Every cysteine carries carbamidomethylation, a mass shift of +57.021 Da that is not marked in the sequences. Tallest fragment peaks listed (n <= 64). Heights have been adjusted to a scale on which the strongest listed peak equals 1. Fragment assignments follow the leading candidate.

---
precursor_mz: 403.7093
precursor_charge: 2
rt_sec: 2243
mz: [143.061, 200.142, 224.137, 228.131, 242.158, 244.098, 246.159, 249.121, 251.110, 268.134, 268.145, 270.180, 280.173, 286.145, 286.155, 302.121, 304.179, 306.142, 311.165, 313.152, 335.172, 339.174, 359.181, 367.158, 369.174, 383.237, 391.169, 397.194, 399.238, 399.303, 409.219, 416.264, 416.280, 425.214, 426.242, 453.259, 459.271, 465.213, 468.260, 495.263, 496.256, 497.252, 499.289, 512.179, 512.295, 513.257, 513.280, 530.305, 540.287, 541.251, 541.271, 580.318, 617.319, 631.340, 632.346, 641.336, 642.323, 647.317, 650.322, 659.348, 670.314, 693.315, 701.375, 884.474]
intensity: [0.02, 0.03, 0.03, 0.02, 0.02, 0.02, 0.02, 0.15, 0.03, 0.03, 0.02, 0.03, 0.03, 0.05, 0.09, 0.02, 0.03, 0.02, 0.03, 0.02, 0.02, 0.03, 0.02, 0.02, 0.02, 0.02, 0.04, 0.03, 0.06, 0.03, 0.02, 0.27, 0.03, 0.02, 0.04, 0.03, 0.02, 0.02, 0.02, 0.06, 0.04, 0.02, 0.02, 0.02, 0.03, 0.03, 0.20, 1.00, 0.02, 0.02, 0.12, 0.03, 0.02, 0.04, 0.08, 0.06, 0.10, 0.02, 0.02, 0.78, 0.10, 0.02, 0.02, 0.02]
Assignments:
246.159: y2 +AR
416.264: y4 +LG
530.305: y5 +N
659.348: y6 +E
286.155: y3-17
399.238: y4-17
513.280: y5-17
641.336: y6-18
642.323: y6-17
249.121: a2
Match: FENLGAR
Confidence in the match: firm
Calculated mass: 805.4083 Da; Mass error: -5.2 ppm; Explained intensity: 63%; Cleavages seen: 4 of 6; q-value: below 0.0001; Protein: Heat shock protein 60, mitochondrial (hsp60, Q09864); Species: Schizosaccharomyces pombe

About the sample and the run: The analysed material came from Schizosaccharomyces pombe 927. Sample conditions: material: mitochondria; extract: anti-cMyc immunoprecipitate. The peptides come from proteins digested with trypsin. Source instrument: timsTOF Pro.